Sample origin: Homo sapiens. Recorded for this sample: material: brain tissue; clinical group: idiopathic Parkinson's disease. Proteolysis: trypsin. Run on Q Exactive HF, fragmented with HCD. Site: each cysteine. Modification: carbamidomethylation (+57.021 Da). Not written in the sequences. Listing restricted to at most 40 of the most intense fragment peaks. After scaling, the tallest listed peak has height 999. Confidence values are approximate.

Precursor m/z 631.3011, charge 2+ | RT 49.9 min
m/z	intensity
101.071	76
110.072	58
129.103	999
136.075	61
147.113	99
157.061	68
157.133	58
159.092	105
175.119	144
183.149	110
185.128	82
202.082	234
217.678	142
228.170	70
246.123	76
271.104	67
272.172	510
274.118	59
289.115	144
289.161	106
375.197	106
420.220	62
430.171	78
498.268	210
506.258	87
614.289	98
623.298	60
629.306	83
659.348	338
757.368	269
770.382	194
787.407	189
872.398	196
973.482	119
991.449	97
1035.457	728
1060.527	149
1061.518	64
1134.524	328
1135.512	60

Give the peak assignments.
y1 = 147.113; y4 = 375.197; y7 = 659.348; y8 = 787.407; y9 = 973.482; y10 = 1060.527; b2 = 202.082; b3 = 289.115; y1-H2O = 129.103; y8-NH3 = 770.382; b3-H2O = 271.104; immonium Q = 101.071; immonium W = 159.092

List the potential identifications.
SNSWQGNLGGNK
How sure: firm, 99%